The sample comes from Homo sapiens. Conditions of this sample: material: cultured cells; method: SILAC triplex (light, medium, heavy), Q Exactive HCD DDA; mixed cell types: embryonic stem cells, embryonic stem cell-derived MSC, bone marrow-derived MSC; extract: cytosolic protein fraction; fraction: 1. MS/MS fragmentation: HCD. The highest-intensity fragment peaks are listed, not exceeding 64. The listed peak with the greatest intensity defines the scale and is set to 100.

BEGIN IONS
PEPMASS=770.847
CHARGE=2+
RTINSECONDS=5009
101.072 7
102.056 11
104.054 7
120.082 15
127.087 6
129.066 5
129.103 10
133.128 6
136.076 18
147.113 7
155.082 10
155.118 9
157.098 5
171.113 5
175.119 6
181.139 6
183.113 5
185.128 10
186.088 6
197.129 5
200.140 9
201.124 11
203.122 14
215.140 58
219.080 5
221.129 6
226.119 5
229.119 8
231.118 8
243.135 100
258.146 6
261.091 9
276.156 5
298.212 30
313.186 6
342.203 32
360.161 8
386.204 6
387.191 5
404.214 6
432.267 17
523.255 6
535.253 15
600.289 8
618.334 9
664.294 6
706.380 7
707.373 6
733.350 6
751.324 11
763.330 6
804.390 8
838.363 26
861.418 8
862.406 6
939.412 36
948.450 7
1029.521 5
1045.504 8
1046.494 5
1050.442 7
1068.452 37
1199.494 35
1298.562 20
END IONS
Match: LEVMETSSEMQEK
Match confidence: very high, 99%
Calculated mass: 1539.6797 Da
Backbone bonds with an ion: 11 of 12
From protein: Podocalyxin (PODXL, O00592)
Protein positions: 513-525
Species: Homo sapiens
Order not fixed by the main ion series: L1-E2
Interpreted peaks: y1 = 147.113, y2 = 276.156, y3 = 404.214, y4 = 535.253, y5 = 664.294, y6 = 751.324, y7 = 838.363, y8 = 939.412, y9 = 1068.452, y10 = 1199.494, y11 = 1298.562, b2 = 243.135, b3 = 342.203, y1-H2O = 129.103, y2-H2O = 258.146, y3-H2O = 386.204, y3-NH3 = 387.191, y9-H2O = 1050.442, a2 = 215.140, EV-CO internal = 201.124, VM-CO internal = 203.122, EV internal = 229.119, VM internal = 231.118, ME internal = 261.091, EVM internal = 360.161, Imm-Q = 101.072, Imm-E = 102.056, Imm-M = 104.054